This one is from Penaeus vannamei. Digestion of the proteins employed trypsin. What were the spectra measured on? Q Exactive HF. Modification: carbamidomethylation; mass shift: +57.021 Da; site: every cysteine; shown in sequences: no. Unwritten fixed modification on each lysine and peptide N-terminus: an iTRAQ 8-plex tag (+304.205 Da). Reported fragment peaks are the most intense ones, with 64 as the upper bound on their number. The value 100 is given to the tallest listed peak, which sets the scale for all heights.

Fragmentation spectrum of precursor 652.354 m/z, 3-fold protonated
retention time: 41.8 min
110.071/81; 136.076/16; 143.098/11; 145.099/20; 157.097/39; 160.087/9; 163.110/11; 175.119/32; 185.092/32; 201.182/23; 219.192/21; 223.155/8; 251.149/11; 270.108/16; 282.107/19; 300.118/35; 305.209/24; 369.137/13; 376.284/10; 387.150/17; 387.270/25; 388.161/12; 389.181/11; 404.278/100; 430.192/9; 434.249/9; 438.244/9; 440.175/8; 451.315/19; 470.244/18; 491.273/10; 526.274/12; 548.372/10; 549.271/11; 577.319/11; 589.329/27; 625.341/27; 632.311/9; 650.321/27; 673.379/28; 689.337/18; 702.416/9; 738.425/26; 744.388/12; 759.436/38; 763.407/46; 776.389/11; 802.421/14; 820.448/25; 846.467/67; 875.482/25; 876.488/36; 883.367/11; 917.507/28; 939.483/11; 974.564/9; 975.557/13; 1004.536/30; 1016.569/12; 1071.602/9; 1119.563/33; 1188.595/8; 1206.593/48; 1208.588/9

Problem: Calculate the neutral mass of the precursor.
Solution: Take the m/z, subtract 1.00728, multiply what remains by 3, and you get 1954.040 Da.

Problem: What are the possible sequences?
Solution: VPGDFPVHLVM[Oxidation]NPGR (very strong, 99%)

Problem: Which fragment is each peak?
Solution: 175.119 y1, 689.337 y6, 802.421 y7, 939.483 y8, 470.244 y8^2+, 776.389 y14^2+, 404.278 b1, 673.379 b4, 820.448 b5, 917.507 b6, 1016.569 b7, 577.319 b8^2+, 526.274 y5-64, 625.341 y6-64, 738.425 y7-64, 875.482 y8-64, 438.244 y8-64^2+, 1071.602 y10-64, 744.388 y14-64^2+, 376.284 a1, 270.108 internal PGD, 110.071 imm. H

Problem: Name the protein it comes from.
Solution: Laminin subunit alpha (C7M84_002668, A0A423TQC0), residues 793 to 807.